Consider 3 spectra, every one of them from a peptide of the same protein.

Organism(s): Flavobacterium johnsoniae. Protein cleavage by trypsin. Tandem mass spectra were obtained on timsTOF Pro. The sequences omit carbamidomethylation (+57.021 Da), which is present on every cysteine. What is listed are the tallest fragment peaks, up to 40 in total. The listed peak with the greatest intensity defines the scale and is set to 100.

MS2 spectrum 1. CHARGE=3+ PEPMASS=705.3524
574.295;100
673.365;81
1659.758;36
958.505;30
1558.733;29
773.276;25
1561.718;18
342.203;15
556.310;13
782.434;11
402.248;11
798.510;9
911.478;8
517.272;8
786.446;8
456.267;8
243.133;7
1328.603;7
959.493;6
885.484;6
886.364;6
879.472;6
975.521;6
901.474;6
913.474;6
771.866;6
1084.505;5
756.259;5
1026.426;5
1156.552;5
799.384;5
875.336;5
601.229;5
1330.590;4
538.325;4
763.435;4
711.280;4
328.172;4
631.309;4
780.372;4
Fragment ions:
402.248,y3 +LNR
517.272,y4 +D
574.295,y5 +G
673.365,y6 +V
786.446,y7 +I
901.474,y8 +D
958.505,y9 +G
1558.733,y14
1659.758,y15 +T
243.133,b2 +IE
342.203,b3 +V
782.434,b7
911.478,b8 +E
1156.552,b10 +NM
1328.603,b12 +GD
538.325,b5-18
601.229,int PEENM
Top candidate: IEVITPEENMGDIVGDLNR
Probability: 0.99
Runners-up: nothing close

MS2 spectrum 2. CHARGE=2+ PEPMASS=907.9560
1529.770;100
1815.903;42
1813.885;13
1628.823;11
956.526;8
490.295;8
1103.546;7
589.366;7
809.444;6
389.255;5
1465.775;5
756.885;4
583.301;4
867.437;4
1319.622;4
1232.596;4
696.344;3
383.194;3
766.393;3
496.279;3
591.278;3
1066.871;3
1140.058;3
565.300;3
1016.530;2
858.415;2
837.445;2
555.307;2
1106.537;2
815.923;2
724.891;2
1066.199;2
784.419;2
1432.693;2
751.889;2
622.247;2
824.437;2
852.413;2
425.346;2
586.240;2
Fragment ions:
389.255,y3 +TLR
490.295,y4 +T
589.366,y5 +V
809.444,y7 +GY
956.526,y8 +F
1103.546,y9 +M[+15.9949]
1232.596,y10 +E
1319.622,y11 +S
1432.693,y12 +L
1529.770,y13 +P
1628.823,y14 +V
383.194,b4
496.279,b5 +L
583.301,b6 +S
756.885,y13-17^2
565.300,b6-18
Top candidate: ADVPLSEM[+15.9949]FGYVTTLR
Probability: 0.99
Runners-up: nothing close

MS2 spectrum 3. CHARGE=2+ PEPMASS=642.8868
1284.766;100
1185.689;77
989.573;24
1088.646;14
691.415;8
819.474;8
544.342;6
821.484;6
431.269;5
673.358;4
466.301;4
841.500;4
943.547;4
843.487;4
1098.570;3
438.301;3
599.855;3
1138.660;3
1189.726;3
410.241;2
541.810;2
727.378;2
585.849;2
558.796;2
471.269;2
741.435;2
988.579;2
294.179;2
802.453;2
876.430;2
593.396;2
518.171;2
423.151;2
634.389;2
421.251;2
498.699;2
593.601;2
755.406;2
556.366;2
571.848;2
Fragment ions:
431.269,y4
544.342,y5 +I
691.415,y6 +F
819.474,y7 +Q
410.241,y7^2
989.573,y9 +GL
1088.646,y10 +V
1185.689,y11 +P
466.301,b5
741.435,b7 +QF
1138.660,b11
802.453,y7-17
1284.766,p
Top candidate: VPVGLQFINAVK
Probability: 0.99
Runners-up: nothing close

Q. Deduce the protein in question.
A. Elongation factor G (fusA, A0A1M5L9A9).

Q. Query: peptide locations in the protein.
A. VPVGLQFINAVK (542-553), IEVITPEENMGDIVGDLNR (631-649), ADVPLSEMFGYVTTLR (668-683).

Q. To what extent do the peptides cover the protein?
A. 47 of 718 residues covered (7%).